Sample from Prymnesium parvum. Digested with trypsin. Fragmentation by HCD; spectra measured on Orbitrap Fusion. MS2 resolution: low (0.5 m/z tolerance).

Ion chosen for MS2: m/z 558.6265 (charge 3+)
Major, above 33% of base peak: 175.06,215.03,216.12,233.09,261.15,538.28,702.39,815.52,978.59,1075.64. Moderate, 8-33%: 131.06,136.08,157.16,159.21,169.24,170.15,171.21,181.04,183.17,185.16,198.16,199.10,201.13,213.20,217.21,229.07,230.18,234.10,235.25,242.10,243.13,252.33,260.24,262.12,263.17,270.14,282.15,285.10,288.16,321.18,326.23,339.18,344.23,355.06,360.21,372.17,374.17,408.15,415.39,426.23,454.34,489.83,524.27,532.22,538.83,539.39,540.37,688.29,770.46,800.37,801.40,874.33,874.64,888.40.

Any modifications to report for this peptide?
Negative.

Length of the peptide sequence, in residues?
Number of residues: 15.

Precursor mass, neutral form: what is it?
The value is 1672.858 Da, the product of (m/z − 1.00728) and 3.

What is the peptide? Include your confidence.
AGSQVGVPYIYNHLR [confident]

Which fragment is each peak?
136.08 is immonium Y, 157.16 is y1-H2O, 175.06 is y1, 198.16 is b3-H2O, 216.12 is b3, 270.14 is y2-H2O or y4++, 288.16 is y2, 326.23 is b4-H2O, 344.23 is b4, 426.23 is b5-NH3, 489.83 is y7++, 538.28 is y8++, 702.39 is y5, 815.52 is y6, 978.59 is y7, 1075.64 is y8